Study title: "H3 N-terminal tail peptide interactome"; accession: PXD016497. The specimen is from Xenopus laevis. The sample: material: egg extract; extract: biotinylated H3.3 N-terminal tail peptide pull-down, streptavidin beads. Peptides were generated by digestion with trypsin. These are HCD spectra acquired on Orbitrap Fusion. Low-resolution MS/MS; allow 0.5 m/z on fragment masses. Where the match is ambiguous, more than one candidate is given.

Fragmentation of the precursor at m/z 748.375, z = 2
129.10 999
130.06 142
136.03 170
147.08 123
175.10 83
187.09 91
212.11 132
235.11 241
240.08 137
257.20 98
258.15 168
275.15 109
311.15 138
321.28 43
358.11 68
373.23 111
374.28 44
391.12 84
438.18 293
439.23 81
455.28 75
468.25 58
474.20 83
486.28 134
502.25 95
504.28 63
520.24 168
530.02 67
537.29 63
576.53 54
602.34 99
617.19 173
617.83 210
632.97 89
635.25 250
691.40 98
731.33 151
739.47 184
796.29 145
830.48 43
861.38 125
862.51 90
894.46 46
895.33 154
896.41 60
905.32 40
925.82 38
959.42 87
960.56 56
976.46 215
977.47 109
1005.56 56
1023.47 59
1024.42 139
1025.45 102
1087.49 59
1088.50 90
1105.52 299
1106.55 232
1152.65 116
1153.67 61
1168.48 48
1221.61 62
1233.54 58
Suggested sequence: DFKEDLPNVYQK
Conf.: secure
Alternatives: none
Chemical formula: C68H102N16O22
Theoretical neutral mass: 1494.7355 Da
Intensity explained: 61%
Cleavages seen: 8 of 11
Neutral mass: 1494.735 Da
Marked peaks: y1-H2O 129.10 | y9 1105.52 | y3 438.18 | b5 635.25 | a2 235.11 | y9 isotope 1106.55 | y8 976.46 | precursor-H2O^2 739.47 | b5-H2O 617.19 | Y immonium 136.03 | y2-NH3 258.15 | b4 520.24 | b6-NH3 or y6-NH3 731.33 | y7 861.38 | y1 147.08 | b3-H2O 373.23 | y2 275.15 | y8 isotope 977.47 | y2-H2O 257.20 | b4-H2O 502.25 | y9-NH3 1088.50 | b8 959.42 | b3 391.12 | y3 isotope 439.23 | y4 537.29 | b10 1221.61 | y9-H2O 1087.49 | y10 1233.54 | b8 isotope 960.56